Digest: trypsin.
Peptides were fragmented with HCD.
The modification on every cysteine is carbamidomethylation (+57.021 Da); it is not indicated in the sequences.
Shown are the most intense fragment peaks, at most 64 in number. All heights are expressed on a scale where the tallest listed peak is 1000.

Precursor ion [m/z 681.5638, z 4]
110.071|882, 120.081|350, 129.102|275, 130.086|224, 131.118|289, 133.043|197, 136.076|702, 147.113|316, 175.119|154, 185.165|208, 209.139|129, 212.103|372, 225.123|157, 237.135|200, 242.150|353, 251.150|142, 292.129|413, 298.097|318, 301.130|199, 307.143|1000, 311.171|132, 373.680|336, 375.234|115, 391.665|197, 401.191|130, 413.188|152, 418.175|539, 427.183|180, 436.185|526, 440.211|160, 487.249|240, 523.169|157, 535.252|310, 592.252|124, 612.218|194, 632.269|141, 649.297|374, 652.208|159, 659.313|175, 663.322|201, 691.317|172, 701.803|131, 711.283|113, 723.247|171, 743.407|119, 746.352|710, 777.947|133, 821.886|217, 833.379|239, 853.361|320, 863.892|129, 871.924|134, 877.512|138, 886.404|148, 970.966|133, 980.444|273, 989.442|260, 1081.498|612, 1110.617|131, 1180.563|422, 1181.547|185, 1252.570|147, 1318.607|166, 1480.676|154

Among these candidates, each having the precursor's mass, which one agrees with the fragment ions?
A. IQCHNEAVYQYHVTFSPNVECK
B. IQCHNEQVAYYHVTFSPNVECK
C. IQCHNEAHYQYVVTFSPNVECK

A. How many b and y ions does each candidate match? 19 for A, 17 for B and 17 for C.

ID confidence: 99%
Peak labels:
110.071  imm(H)
120.081  imm(F)
129.102  y1-H2O
130.086  y1-NH3
133.043  imm(C(cam))
136.076  imm(Y)
147.113  y1
209.139  internal HV-CO
212.103  internal PN
225.123  b2-NH3
237.135  internal HV
242.150  b2
292.129  internal YQ
298.097  internal CH
301.130  internal YH
307.143  y2
311.171  internal PNV
373.680  y6²⁺
391.665  b6²⁺
418.175  y3-H2O
427.183  b7²⁺
436.185  y3
440.211  internal PNVE
535.252  y4
592.252  internal YQYH
632.269  y5-NH3
649.297  y5
659.313  y11²⁺
746.352  y6
833.379  y7
853.361  b7
863.892  b14-NH3²⁺
886.404  y14²⁺
980.444  y8
989.442  b16²⁺
1081.498  y9
1180.563  y10
1480.676  y12